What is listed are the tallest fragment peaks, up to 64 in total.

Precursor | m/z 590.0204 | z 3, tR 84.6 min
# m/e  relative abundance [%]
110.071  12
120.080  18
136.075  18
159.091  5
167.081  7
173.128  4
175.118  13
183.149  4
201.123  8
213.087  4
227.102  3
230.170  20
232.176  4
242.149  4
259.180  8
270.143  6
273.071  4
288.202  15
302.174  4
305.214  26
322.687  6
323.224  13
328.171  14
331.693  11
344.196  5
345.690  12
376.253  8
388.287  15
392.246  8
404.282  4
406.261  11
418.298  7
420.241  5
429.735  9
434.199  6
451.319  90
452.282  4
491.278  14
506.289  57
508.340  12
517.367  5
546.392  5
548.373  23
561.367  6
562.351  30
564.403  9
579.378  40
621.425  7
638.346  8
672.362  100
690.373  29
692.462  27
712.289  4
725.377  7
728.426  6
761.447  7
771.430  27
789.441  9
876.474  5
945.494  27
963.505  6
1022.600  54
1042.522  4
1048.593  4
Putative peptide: (tmtpro)-SNPSVSSLLQK(tmtpro)
Estimated probability: 0.99
Calculated monoisotopic mass: 1767.0387 Da; Precursor error: +0.4 ppm; Intensity explained: 54%; Backbone bonds with an ion: 9 of 10; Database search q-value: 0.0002; Observed mass: 1767.039 Da
Annotation: 173.13 [internal SL-CO] | 201.12 [internal SL] | 242.15 [internal LQ] | 305.21 [cleaved tag] | 392.25 [b1] | 451.32 [y1] | 506.29 [b2] | 561.37 [y2-H2O] | 562.35 [y2-NH3] | 579.38 [y2] | 672.36 [b4-H2O] | 690.37 [b4] | 692.46 [y3] | 761.45 [a5] | 771.43 [b5-H2O] | 789.44 [b5] | 876.47 [b6] | 945.49 [b7-H2O] | 963.51 [b7]

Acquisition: organism=Mus musculus. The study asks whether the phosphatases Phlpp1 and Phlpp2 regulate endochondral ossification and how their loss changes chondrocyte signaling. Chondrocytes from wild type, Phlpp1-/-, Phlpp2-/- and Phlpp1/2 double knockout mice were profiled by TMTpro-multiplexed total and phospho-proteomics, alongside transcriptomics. The sample: material: chondrocytes; extract: total protein (unenriched); fraction: 02. Enzyme used for proteolysis: trypsin. Mass spectrometer: Orbitrap Fusion Lumos.